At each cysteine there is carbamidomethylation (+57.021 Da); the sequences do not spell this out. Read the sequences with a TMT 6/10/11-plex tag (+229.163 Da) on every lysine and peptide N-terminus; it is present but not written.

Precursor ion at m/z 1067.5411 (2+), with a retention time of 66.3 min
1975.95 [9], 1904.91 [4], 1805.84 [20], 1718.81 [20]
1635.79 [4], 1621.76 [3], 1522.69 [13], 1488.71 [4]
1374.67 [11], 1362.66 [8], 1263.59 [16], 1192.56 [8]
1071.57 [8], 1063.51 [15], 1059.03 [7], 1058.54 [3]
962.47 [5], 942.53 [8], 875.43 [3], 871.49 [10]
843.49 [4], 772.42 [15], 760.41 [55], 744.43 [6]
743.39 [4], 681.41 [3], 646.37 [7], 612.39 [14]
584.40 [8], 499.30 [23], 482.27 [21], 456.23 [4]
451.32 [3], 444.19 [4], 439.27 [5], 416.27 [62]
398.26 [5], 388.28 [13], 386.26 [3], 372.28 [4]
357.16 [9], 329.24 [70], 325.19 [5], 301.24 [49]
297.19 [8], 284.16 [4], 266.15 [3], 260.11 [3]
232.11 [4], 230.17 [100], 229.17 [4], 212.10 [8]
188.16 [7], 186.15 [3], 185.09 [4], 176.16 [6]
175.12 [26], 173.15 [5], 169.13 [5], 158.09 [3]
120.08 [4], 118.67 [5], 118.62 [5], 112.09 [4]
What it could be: {"VSPVCVAETSDNFPGGLR": "99%"}
PTMs: only the fixed ones
Elemental formula: C89[13C]4H149N24[15N]O30S
Precursor error: -2.4 ppm
From protein: chymotrypsin (CTRB2, I3J5D5)
Residues: 189-206
Organism: Oreochromis niloticus
Neutral mass: 2133.068 Da
Interpreted peaks: 112.09 (immonium R-17); 120.08 (immonium F); 158.09 (y1-17); 175.12 (y1); 185.09 (SP internal); 212.10 (PGG internal); 230.17 (whole tag); 232.11 (VC-28 internal); 260.11 (VC internal); 266.15 (SPV-18 internal); 284.16 (SPV internal); 301.24 (a1); 325.19 (PGGL internal); 329.24 (b1); 357.16 (PVC internal); 388.28 (a2); 398.26 (b2-18); 416.27 (b2); 444.19 (SPVC internal); 456.23 (PVCV internal); 482.27 (y5-17); 499.30 (y5); 584.40 (a4); 612.39 (b4); 646.37 (y6); 743.39 (y7-17); 760.41 (y7); 772.42 (b5); 843.49 (a6); 871.49 (b6); 875.43 (y8); 942.53 (b7); 962.47 (y9); 1058.54 (precursor-18^2); 1059.03 (precursor-17^2); 1063.51 (y10); 1071.57 (b8); 1192.56 (y11); 1263.59 (y12); 1362.66 (y13); 1374.67 (b11); 1488.71 (b12); 1522.69 (y14); 1621.76 (y15); 1635.79 (b13); 1718.81 (y16); 1805.84 (y17)

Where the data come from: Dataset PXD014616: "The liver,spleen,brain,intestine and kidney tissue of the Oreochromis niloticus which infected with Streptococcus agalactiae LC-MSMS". Origin (species): Oreochromis niloticus niloticus. Recorded for this sample: fraction: 10. Digestion of the proteins employed trypsin. The instrument was Q Exactive, and the fragmentation method was HCD.